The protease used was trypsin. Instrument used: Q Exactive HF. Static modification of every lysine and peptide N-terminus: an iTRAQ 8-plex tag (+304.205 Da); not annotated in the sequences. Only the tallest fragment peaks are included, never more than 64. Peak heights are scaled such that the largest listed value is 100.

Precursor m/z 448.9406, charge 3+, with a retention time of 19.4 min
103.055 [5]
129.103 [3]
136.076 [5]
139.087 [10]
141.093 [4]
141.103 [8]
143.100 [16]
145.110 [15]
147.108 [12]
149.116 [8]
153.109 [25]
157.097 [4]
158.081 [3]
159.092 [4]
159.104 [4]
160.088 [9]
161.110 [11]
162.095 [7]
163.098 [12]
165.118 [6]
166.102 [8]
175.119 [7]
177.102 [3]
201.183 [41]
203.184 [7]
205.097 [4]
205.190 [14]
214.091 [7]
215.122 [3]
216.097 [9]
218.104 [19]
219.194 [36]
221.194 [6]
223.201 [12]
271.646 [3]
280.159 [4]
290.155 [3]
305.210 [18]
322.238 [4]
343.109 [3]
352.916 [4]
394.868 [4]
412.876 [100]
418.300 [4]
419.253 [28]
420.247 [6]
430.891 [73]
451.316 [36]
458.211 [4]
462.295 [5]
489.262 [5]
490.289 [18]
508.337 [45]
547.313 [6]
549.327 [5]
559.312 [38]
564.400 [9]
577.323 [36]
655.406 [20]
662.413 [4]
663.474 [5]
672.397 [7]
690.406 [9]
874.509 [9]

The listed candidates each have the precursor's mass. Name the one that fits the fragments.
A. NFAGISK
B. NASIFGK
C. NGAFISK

B. Match counts for b and y ions: 2 for A, 7 for B and 3 for C.

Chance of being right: 99%
Peak assignments: 451.32 y1; 508.34 y2; 655.41 y3; 419.25 b1; 490.29 b2; 577.32 b3; 690.41 b4; 559.31 b3-H2O; 672.40 b4-H2O; 462.30 a2; 549.33 a3; 662.41 a4; 305.21 cleaved tag